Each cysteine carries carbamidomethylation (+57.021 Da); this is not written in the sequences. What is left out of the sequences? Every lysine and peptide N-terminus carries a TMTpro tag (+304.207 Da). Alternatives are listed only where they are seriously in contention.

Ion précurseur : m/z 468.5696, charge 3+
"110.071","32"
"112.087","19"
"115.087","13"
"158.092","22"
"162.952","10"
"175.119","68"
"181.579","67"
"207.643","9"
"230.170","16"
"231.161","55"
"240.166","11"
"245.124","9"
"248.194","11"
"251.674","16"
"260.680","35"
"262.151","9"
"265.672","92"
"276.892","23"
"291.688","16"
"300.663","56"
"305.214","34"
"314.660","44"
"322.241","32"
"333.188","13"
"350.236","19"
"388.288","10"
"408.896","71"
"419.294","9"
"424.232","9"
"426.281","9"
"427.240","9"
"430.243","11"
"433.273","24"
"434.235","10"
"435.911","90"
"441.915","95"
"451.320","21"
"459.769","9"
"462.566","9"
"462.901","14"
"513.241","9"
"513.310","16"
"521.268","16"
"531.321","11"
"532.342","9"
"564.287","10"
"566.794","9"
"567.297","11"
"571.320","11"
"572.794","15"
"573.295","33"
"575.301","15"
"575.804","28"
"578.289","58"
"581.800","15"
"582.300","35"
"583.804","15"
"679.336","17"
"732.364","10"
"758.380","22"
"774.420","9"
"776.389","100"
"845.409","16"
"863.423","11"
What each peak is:
| m/z | ion |
|---|---|
| 776.389 | y8 |
| 265.672 | b2-98(2+) |
| 435.911 | prec-98(3+) |
| 175.119 | y1 |
| 578.289 | y6 |
| 231.161 | b1(2+) |
| 314.660 | b2(2+) |
| 305.214 | whole tag |
| 158.092 | y1-17 |
| 758.380 | y8-18 |
| 112.087 | imm R-17 |
| 679.336 | y7 |
| 845.409 | y9-98 |
| 521.268 | y5 |
| 462.901 | prec-18(3+) iso1 |
| 333.188 | y3 |
| 434.235 | y4 |
| 462.566 | prec-18(3+) |
| 262.151 | y2 |
| 245.124 | y2-17 |
Rank 1: RS(+79.97)PTGSTASR
Conf.: very high
PTMs: phosphorylation on S2
Precursor mass error: -1.5 ppm
Bonds covered: 9 of 9
Source protein: CLIP-associating protein 1 (Clasp1, Q80TV8)
Protein's organism: Mus musculus
Neutral mass: 1402.687 Da

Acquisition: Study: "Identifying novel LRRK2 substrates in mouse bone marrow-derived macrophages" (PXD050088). The sample comes from Mus musculus. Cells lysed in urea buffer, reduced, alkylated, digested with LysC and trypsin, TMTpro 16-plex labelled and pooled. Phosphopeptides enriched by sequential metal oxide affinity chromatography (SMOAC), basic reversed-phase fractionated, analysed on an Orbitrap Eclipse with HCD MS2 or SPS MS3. Sample conditions: material: bone marrow-derived macrophages. Proteins were digested with trypsin. Acquisition: HCD on Orbitrap Eclipse.